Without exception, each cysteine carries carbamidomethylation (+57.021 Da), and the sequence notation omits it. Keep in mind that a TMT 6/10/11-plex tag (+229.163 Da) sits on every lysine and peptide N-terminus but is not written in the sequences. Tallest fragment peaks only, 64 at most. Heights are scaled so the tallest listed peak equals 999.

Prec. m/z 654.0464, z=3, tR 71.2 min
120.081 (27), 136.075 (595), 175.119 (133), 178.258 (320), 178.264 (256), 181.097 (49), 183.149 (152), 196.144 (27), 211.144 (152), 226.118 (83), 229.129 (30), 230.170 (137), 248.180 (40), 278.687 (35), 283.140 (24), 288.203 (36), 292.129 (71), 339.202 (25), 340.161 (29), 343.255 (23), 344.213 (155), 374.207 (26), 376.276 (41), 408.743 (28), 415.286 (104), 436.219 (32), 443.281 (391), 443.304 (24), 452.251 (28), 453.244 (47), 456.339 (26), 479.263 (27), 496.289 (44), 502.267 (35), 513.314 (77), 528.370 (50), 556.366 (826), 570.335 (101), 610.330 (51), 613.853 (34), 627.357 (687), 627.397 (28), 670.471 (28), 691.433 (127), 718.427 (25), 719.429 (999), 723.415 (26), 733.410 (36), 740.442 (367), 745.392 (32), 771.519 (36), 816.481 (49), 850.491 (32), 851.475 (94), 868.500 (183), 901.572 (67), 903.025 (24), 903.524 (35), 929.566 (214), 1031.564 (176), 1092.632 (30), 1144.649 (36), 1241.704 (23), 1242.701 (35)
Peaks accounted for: y1 at 175.119, y2 at 288.203, y4 at 513.314, y5 at 570.335, y6 at 627.357, y7 at 740.442, y8 at 868.500, y9 at 1031.564, y10 at 1144.649, y11 at 1241.704, b1 at 344.213, b2 at 443.281, b3 at 556.366, b4 at 719.429, b5 at 816.481, b6 at 929.566, b7 at 1092.632, y4-17 at 496.289, y6-17 at 610.330, y7-17 at 723.415, y8-17 at 851.475, a2 at 415.286, a3 at 528.370, a4 at 691.433, a6 at 901.572, PL-28 internal at 183.149, PL internal at 211.144, PQ internal at 226.118, GPQ internal at 283.140, YQ internal at 292.129, PQL internal at 339.202, GGPQ internal at 340.161, LYP internal at 374.207, PLYQ internal at 502.267, Y immonium at 136.075, whole tag at 230.170, y11 isotope at 1242.701
Candidate: NVLYPLYQLGGPQLR (prob. 0.99)
Mods: only the fixed ones
Chemical formula: C89[13C]4H147N22[15N]O23
Error: +1.5 ppm
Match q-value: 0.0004
Organism: Cricetulus griseus
Observed mass: 1959.117 Da

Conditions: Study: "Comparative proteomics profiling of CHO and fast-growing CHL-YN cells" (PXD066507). The sample derives from Cricetulus griseus. The sample: tmt channels: CHO-K1-IgG cells, CHL-YN-IgG cells, lung tissue (triplicates); fraction: 23. Enzymatic digestion was performed using trypsin. Fragmentation: HCD; instrument: Orbitrap Fusion Lumos.